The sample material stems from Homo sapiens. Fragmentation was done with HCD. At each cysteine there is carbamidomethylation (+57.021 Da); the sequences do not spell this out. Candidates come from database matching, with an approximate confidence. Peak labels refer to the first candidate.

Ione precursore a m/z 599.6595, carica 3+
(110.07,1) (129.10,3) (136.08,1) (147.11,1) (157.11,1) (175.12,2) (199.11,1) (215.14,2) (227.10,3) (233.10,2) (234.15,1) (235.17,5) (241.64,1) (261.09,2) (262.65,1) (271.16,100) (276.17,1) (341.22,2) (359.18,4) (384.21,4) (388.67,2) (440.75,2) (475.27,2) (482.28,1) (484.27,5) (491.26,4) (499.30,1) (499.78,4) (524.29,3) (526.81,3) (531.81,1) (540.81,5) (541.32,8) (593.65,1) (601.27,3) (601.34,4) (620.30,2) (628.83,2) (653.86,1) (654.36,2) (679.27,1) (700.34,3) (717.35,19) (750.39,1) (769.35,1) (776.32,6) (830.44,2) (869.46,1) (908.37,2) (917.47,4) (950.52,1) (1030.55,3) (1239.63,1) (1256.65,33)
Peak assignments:
* 175.12 = y1
* 491.26 = y4
* 620.30 = y5
* 717.35 = y6
* 359.18 = y6²⁺
* 830.44 = y7
* 917.47 = y8
* 1030.55 = y9
* 1256.65 = y11
* 628.83 = y11²⁺
* 157.11 = b2²⁺
* 541.32 = b4
* 271.16 = b4²⁺
* 384.21 = b6²⁺
* 440.75 = b7²⁺
* 484.27 = b8²⁺
* 540.81 = b9²⁺
* 653.86 = b11²⁺
* 1239.63 = y11-NH3
* 524.29 = b4-NH3
* 262.65 = b4-NH3²⁺
* 750.39 = b6-NH3
* 475.27 = b8-H2O²⁺
* 531.81 = b9-H2O²⁺
* 593.65 = p-H2O³⁺
* 199.11 = internal PE-CO
* 227.10 = internal PE
* 482.28 = internal RLDP
* 654.36 = b11²⁺ 13C
Possible identities:
1) RRLDPELSLPETQSR (99%)
PTMs: none
Molecular formula: C75H129N25O26
Calculated mass: 1795.9541 Da
Precursor error: +1.5 ppm
Explained intensity: 80%
Source protein: Leucine-rich repeat-containing protein 56 (LRRC56, Q8IYG6)
Position in protein: 274-288
Species: Homo sapiens
Order taken from the database: L3-D4, P5-E6, T12-S14